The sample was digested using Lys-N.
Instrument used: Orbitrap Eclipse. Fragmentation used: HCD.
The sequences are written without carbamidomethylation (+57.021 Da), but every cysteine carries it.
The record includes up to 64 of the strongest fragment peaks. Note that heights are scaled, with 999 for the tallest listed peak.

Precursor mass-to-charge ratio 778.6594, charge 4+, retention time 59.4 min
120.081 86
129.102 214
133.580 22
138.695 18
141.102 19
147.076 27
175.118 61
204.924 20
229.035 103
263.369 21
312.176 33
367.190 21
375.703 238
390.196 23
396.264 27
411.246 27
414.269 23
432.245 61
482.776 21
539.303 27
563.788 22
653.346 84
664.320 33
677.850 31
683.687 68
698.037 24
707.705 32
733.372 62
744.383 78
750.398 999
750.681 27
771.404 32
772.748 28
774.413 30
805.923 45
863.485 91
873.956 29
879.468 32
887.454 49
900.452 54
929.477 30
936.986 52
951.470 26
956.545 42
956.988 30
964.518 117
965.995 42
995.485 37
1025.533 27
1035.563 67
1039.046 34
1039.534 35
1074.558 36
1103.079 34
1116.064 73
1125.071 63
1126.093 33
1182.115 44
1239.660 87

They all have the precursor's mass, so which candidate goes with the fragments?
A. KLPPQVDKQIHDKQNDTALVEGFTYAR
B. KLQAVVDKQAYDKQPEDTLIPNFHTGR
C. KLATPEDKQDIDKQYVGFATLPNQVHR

Answer C: KLATPEDKQDIDKQYVGFATLPNQVHR. For the b and y ions, the match counts are 3 for A, 2 for B and 23 for C.

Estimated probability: 99%
Annotation: imm F 120.081 | y1 175.118 | y2 312.176 | y6-NH3^2+ 367.190 | y6^2+ 375.703 | b4-H2O 396.264 | y3 411.246 | b4 414.269 | y7^2+ 432.245 | y8^2+ 482.776 | y4 539.303 | b10^2+ 563.788 | y5 653.346 | b12^2+ 677.850 | y6-NH3 733.372 | y6 750.398 | prec-NH3^4+ 774.413 | b14^2+ 805.923 | y7 863.485 | y15^2+ 879.468 | b15^2+ 887.454 | b16^2+ 936.986 | b17-NH3^2+ 956.988 | y8 964.518 | y9 1035.563 | b18^2+ 1039.046 | b19^2+ 1074.558 | b20-H2O^2+ 1116.064 | b20^2+ 1125.071 | b11 1239.660